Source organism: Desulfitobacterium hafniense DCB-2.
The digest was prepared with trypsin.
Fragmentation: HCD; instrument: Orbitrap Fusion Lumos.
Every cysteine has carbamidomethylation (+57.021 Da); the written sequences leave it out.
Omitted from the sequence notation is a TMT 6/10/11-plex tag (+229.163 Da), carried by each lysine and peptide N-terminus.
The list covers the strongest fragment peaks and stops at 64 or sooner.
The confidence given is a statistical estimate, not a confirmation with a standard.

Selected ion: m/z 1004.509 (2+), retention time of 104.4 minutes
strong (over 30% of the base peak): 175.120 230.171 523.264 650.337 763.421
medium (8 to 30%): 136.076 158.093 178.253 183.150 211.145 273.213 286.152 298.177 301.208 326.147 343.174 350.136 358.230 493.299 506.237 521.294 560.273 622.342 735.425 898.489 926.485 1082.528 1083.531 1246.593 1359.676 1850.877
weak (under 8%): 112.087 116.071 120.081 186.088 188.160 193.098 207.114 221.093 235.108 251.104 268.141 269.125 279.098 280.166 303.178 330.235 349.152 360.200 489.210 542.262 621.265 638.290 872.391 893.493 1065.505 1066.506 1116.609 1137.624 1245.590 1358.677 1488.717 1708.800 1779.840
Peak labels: 175.120 y_1, 303.178 y_2, 360.200 y_3, 523.264 y_4, 638.290 y_5, 872.391 y_7, 1082.528 y_9, 1245.590 y_10, 1358.677 y_11, 301.208 b_1, 358.230 b_2, 521.294 b_3, 650.337 b_4, 763.421 b_5, 926.485 b_6, 158.093 y_1-NH3, 286.152 y_2-NH3, 343.174 y_3-NH3, 506.237 y_4-NH3, 621.265 y_5-NH3, 1065.505 y_9-NH3, 273.213 a_1, 330.235 a_2, 493.299 a_3, 622.342 a_4, 735.425 a_5, 898.489 a_6, 183.150 int. PL-CO, 186.088 int. GQ, 193.098 int. GY-CO, 207.114 int. SF-CO, 211.145 int. PL, 221.093 int. GY, 235.108 int. SF, 251.104 int. DY-CO, 279.098 int. DY, 280.166 int. PLS-H2O, 298.177 int. PLS, 349.152 int. YGQ, 350.136 int. GYE, 560.273 int. PLSFD, 112.087 immonium R-NH3, 120.081 immonium F, 136.076 immonium Y, 230.171 cleaved tag, 1066.506 y_9-NH3 iso1, 1083.531 y_9 iso1, 1246.593 y_10 iso1
Likeliest peptide: AGYELYPLSFDYGQR (very strong, 99%)
Modifications: only the fixed ones
Molecular formula: C91[13C]4H135N20[15N]O27
Share of listed intensity explained: 88%
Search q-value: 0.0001
Source protein: 7-cyano-7-deazaguanine synthase (queC, B8G1I4)
Residues: 24-38
Species: Desulfitobacterium hafniense
Precursor neutral mass: 2007.003 Da
Residues whose order the peaks leave open: P7-L8, S9-F10